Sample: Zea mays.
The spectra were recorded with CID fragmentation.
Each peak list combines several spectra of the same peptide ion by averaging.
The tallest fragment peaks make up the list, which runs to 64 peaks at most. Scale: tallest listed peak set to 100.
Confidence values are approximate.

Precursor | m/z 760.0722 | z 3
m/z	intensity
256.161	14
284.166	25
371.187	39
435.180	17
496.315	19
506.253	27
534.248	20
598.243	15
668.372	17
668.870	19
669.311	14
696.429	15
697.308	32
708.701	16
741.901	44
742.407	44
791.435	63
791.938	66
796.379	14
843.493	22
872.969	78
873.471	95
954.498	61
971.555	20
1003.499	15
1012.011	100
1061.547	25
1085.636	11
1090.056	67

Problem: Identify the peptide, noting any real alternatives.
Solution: VGVDYYVFNHLQFTVLVHK, 99%

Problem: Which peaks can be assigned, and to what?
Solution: 256.161 b3 | 284.166 y2 | 371.187 b4 | 435.180 internal GVDY | 496.315 y4 | 506.253 a5 | 534.248 b5 | 668.372 y11^2 | 668.870 y11^2 M+1 | 669.311 a6 | 696.429 y6 | 697.308 b6 | 741.901 y12^2 | 742.407 y12^2 M+1 | 791.435 y13^2 | 791.938 y13^2 M+1 | 796.379 b7 | 843.493 y7 | 872.969 y14^2 | 873.471 y14^2 M+1 | 954.498 y15^2 | 971.555 y8 | 1003.499 y16-NH3^2 | 1012.011 y16^2 | 1061.547 y17^2 | 1090.056 y18^2